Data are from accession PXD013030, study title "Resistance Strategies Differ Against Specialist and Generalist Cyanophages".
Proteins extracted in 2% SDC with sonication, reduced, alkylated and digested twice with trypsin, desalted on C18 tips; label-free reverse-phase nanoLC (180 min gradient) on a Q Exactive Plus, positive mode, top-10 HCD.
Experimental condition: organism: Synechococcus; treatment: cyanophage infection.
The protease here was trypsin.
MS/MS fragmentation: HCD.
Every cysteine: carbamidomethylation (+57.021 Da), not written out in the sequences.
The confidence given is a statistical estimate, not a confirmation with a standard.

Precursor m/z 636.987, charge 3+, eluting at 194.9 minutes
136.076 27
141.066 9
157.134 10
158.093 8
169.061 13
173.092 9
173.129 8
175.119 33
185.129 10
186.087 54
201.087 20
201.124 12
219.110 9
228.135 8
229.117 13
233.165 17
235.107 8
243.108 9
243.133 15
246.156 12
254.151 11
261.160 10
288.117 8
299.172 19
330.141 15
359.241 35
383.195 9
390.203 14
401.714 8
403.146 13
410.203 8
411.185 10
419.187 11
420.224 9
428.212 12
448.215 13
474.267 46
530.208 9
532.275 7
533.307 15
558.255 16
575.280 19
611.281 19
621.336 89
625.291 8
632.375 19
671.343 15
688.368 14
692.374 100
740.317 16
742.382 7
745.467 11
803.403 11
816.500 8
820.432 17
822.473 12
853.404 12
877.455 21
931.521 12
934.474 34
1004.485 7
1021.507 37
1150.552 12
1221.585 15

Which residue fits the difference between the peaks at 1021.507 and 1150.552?
They sit 129.045 apart, and that matches glutamate (E) (residue mass 129.043).

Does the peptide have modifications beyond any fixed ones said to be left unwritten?
Negative.

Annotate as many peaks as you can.
175.119 is y1+ +R, 246.156 is y2+ +A, 359.241 is y3+ +L, 474.267 is y4+ +D, 621.336 is y5+ +F, 692.374 is y6+ +A, 820.432 is y7+ +Q, 877.455 is y8+ +G, 934.474 is y9+ +G, 1021.507 is y10+ +S, 1150.552 is y11+ +E, 1221.585 is y12+ +A, 186.087 is b2+ +AN, 299.172 is b3+ +L, 428.212 is b4+ +E, 575.280 is b5+ +F, 688.368 is b6+ +I, 803.403 is y7-NH3+, 401.714 is y7-H2O++, 1004.485 is y10-NH3+, 169.061 is b2-NH3+, 410.203 is b4-H2O+, 411.185 is b4-NH3+, 558.255 is b5-NH3+, 671.343 is b6-NH3+, 742.382 is b7-NH3+, 158.093 is a2+, 157.134 is int(IA-CO), 173.092 is int(AE-CO), 185.129 is int(IA), 201.087 is int(AE), 201.124 is int(DL-CO), 228.135 is int(NL), 229.117 is int(DL), 233.165 is int(FI-CO), 243.108 is int(GGQ), 243.133 is int(LE), 261.160 is int(FI), 288.117 is int(AES), 330.141 is int(SGGQ), 390.203 is int(LEF)

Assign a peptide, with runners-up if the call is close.
ANLEFIAESGGQAFDLAR (prob. 99%)

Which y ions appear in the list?
y1, y2, y3, y4, y5, y6, y7, y8, y9, y10, y11 and y12.

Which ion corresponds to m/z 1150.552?
The peak at m/z 1150.552 is assigned to y11+, which represents the last 11 residues (ESGGQAFDLAR), charge 1+.

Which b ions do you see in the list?
b2, b3, b4, b5 and b6.

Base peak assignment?
The peak at m/z 692.374 belongs to y6+, i.e. the last 6 residues (AFDLAR), charge 1+.